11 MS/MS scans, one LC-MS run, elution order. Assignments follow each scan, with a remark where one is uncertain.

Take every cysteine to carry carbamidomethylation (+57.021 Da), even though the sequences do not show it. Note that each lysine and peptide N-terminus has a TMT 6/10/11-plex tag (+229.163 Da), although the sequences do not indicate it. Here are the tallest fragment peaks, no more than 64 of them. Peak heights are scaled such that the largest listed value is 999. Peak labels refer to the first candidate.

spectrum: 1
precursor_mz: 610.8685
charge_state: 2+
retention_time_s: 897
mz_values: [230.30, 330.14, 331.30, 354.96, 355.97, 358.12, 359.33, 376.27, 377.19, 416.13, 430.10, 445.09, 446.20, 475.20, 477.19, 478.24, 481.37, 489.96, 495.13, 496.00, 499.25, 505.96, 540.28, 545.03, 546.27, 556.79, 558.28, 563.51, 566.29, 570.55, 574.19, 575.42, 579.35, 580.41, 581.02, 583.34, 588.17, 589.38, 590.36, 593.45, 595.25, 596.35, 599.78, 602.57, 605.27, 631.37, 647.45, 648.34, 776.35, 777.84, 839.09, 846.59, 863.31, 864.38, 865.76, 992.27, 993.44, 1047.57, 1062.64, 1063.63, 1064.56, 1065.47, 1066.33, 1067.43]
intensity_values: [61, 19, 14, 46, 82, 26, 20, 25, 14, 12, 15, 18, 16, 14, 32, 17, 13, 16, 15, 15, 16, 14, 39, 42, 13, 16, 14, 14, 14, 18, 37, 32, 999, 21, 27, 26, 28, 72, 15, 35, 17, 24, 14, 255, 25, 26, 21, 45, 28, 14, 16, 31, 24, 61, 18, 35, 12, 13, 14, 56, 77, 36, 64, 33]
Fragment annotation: [(376.27, "y1"), (477.19, "y2"), (574.19, "b3"), (602.57, "prec-NH3++"), (631.37, "b4"), (647.45, "y4"), (776.35, "y5"), (863.31, "y6")]
Potential peptides:
#1 QSEGLTK, probability 80%

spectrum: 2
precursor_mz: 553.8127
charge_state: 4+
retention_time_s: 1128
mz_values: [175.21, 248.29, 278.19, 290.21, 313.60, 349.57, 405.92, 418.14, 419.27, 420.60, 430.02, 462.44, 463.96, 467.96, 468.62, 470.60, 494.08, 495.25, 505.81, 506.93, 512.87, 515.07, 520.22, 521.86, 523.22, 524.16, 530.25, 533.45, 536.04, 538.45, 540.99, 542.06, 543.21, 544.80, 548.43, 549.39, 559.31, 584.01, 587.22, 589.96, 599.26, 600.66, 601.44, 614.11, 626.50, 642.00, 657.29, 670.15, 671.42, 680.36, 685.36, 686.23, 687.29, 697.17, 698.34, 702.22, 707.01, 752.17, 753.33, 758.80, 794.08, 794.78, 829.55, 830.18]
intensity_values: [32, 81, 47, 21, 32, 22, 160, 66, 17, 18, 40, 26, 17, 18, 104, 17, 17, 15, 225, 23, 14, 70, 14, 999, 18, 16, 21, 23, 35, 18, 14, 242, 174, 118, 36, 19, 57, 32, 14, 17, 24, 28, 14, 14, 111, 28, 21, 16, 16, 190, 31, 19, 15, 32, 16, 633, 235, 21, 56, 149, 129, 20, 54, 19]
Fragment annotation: none made
Potential peptides: unidentified

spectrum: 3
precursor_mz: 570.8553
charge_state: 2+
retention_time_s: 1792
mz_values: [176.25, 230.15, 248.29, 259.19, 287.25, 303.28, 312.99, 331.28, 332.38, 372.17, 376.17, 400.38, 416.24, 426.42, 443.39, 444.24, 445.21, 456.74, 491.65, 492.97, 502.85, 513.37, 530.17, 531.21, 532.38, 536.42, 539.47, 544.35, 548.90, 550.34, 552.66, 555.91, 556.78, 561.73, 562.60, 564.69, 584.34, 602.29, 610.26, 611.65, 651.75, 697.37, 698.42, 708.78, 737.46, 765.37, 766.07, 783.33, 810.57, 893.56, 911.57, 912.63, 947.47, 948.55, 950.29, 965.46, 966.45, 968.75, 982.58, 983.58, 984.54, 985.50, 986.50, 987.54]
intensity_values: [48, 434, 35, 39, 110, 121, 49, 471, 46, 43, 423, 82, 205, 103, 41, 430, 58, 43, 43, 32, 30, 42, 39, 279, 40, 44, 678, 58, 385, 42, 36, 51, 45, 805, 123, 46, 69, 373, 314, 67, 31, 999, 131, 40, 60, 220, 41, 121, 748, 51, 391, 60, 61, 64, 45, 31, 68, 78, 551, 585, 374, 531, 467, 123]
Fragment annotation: none made
Potential peptides: no peptide assigned

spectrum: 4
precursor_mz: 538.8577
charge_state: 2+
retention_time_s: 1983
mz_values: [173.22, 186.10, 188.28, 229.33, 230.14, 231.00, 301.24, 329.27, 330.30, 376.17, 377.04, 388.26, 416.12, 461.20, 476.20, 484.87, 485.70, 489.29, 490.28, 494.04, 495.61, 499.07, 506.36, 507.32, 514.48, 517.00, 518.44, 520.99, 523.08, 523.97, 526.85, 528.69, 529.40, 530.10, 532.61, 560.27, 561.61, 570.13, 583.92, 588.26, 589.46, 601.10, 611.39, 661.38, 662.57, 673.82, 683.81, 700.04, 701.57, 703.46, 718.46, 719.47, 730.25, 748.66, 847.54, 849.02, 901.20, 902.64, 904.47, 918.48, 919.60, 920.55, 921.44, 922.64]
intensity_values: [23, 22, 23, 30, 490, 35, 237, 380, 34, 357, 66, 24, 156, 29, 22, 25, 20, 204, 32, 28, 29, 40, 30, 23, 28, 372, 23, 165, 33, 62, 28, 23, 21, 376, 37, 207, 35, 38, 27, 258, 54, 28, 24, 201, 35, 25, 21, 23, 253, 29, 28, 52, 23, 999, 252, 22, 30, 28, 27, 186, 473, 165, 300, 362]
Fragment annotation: none made
Potential peptides: not identified

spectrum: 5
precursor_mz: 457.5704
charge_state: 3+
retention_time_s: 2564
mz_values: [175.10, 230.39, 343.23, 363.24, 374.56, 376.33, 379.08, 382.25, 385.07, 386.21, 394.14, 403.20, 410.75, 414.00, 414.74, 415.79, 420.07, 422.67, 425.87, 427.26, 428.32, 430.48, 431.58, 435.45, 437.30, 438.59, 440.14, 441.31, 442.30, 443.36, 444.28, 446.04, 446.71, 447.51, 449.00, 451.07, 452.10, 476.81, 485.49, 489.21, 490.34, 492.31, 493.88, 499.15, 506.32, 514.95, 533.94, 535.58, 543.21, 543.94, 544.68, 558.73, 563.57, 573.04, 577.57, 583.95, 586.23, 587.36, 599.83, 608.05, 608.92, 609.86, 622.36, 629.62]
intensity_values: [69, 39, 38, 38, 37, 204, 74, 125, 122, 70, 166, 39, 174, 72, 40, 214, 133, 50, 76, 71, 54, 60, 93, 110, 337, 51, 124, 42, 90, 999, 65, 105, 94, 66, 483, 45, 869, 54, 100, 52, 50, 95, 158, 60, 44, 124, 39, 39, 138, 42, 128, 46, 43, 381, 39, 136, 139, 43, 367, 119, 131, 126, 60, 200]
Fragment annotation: none made
Potential peptides: no reliable match

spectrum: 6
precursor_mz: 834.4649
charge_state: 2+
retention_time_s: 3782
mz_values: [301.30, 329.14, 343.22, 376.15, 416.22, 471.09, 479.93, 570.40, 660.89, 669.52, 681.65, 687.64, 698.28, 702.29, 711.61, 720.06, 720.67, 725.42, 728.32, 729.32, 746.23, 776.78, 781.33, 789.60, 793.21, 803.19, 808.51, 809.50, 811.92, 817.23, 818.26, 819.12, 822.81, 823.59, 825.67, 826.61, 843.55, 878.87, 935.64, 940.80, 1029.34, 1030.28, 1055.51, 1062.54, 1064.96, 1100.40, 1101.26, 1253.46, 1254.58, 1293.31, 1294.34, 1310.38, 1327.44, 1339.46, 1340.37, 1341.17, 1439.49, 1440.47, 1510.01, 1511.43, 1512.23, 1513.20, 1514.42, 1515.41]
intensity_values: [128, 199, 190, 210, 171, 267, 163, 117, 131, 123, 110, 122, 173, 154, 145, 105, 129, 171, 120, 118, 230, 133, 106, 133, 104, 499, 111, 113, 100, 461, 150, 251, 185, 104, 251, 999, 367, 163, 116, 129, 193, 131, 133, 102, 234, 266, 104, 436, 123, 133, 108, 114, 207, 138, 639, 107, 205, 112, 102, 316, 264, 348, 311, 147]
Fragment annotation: [(301.30, "a1"), (329.14, "b1"), (376.15, "y1"), (416.22, "b2"), (471.09, "y6++"), (681.65, "y4"), (728.32, "b5"), (809.50, "y5"), (825.67, "prec-H2O++"), (1339.46, "y10")]
Potential peptides:
#1 VSPTNMQGFTK, probability 50%

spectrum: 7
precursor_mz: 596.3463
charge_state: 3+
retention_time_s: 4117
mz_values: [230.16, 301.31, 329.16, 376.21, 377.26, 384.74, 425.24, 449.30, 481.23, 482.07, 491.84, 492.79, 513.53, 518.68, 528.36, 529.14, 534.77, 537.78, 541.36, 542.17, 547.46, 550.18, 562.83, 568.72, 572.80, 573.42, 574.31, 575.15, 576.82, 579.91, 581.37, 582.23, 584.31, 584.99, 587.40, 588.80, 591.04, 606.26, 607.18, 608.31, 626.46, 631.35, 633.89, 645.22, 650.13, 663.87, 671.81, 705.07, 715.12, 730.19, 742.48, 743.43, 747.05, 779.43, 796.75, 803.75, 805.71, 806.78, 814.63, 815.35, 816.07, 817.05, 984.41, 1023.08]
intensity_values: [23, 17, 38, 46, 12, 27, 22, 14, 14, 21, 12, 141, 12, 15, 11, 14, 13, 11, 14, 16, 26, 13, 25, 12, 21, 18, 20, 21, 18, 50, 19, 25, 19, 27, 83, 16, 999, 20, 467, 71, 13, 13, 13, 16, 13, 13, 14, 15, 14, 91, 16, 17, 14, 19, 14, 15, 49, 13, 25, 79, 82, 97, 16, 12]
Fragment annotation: none made
Potential peptides: unidentified

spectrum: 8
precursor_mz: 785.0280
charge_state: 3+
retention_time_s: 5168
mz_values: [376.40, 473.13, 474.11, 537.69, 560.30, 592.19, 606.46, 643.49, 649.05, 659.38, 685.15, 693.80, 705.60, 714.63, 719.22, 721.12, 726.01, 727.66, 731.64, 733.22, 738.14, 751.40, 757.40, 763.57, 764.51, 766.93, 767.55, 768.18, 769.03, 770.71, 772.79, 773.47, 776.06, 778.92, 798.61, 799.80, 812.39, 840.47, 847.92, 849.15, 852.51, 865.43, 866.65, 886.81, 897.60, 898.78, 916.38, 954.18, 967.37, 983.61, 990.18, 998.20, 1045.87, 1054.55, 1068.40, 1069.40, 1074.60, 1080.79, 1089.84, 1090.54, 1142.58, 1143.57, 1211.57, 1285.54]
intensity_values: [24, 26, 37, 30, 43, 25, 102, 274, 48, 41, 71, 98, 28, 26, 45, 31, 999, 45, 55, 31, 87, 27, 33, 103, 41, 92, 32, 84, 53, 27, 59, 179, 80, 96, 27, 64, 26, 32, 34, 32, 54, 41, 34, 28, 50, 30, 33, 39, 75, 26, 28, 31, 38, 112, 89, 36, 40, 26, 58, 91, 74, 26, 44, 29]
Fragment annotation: [(474.11, "y4"), (643.49, "b9++"), (693.80, "b10++"), (778.92, "prec-H2O+++"), (916.38, "y16++"), (967.37, "y8"), (1054.55, "b16++"), (1068.40, "y9"), (1069.40, "y9 M+1"), (1285.54, "b9")]
Potential peptides:
#1 EYFNSSTNLTDSCMDLAR, probability 85%
PTMs: only the fixed ones
Matched intensity: 20%

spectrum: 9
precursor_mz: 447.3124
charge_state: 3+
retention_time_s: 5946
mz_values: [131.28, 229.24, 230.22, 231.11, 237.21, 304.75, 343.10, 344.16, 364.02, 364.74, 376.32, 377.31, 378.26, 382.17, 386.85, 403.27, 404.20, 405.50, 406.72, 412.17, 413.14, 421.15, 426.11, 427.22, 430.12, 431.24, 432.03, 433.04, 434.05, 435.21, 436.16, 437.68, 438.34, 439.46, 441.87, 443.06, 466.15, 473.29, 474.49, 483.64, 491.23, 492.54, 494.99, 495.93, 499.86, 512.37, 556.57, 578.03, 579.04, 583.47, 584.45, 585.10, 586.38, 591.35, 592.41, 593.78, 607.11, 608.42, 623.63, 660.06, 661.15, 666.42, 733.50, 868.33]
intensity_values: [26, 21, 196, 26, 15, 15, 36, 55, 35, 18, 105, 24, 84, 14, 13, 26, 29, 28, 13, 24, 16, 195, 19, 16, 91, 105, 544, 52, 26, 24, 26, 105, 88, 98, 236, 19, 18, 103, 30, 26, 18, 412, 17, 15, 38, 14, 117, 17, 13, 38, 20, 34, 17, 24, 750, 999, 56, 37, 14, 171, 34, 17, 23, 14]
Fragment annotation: none made
Potential peptides: unassigned

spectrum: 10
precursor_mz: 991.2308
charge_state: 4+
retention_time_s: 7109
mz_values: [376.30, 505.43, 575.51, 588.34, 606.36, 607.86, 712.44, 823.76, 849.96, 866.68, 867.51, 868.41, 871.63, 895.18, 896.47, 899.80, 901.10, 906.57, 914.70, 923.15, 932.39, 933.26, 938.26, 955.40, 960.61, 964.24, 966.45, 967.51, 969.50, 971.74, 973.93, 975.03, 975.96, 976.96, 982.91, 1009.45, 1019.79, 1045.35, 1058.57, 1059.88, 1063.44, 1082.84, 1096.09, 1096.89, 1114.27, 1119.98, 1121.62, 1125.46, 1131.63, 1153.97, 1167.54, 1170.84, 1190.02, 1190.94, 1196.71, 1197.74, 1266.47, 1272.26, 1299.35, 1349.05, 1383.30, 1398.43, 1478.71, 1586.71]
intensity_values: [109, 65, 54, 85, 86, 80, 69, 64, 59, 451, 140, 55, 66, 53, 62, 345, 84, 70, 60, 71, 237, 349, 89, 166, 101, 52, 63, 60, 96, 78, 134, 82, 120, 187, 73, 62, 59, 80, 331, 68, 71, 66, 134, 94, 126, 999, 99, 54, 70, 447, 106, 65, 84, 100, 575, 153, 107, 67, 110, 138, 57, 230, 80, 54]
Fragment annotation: none made
Potential peptides: unidentified

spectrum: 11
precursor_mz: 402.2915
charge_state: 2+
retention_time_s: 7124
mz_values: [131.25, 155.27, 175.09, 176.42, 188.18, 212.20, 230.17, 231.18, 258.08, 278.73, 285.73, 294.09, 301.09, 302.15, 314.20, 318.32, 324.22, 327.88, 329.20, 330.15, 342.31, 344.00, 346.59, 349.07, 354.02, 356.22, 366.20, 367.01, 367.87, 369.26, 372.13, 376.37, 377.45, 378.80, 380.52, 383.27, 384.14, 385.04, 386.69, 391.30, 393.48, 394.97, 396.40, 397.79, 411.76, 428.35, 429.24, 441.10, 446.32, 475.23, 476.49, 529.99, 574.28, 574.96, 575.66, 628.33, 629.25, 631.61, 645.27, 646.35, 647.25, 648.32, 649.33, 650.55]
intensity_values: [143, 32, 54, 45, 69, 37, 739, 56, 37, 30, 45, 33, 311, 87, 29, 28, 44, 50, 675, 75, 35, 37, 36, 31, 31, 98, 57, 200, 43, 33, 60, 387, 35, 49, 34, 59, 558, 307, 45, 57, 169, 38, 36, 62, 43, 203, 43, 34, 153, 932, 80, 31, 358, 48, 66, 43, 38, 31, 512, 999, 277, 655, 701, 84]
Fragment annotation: none made
Potential peptides: unassigned

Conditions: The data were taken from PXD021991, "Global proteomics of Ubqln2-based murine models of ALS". The study's record names Homo sapiens and Mus musculus. The sample: material: hippocampus; tmt channels: Ubqln2 knockout and wild type littermates mixed; method: TMT10-plex SPS-MS3, Orbitrap Fusion; fraction: 2. Enzymatic digestion was performed using trypsin. How were the ions fragmented? By CID. Expect fragment mass errors of up to 0.5 m/z.